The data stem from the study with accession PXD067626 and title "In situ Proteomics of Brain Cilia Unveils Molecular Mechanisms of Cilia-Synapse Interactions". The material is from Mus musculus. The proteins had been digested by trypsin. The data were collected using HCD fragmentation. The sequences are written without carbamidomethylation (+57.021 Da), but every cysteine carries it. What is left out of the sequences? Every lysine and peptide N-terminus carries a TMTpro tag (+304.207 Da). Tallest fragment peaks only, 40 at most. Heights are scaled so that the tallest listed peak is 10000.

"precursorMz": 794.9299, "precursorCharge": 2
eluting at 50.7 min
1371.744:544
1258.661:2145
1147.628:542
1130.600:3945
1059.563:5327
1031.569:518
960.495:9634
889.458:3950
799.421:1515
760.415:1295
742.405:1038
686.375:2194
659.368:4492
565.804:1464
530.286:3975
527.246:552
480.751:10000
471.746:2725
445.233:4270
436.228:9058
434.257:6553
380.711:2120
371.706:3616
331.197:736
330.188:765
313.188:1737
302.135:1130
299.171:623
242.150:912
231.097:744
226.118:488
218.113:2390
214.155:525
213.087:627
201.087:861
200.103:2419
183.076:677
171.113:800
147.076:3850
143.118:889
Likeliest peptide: EPQTEAVAQLAQ 0.99
Chemical formula: C62[13C]7H114N16[15N]2O24; Monoisotopic mass: 1587.8429 Da; Backbone bonds with an ion: 10 of 11; Cleavage: one end was not made by the enzyme; Residues whose order the peaks leave open: P2-Q3
Identified fragments: y1 = 147.076 | y2 = 218.113 | y3 = 331.197 | b1 = 434.257 | b3 = 659.368 | b4 = 760.415 | b5 = 889.458 | b6 = 960.495 | b7 = 1059.563 | b8 = 1130.600 | b9 = 1258.661 | b10 = 1371.744 | y2-H2O = 200.103 | y2-NH3 = 201.087 | y3-H2O = 313.188 | b4-H2O = 742.405 | a7 = 1031.569 | int. AV-CO = 143.118 | int. AV = 171.113 | int. TE-H2O = 213.087 | int. QL-CO = 214.155 | int. PQ = 226.118 | int. TE = 231.097 | int. QL = 242.150 | int. VAQ = 299.171 | int. TEA = 302.135 | int. PQTEA = 527.246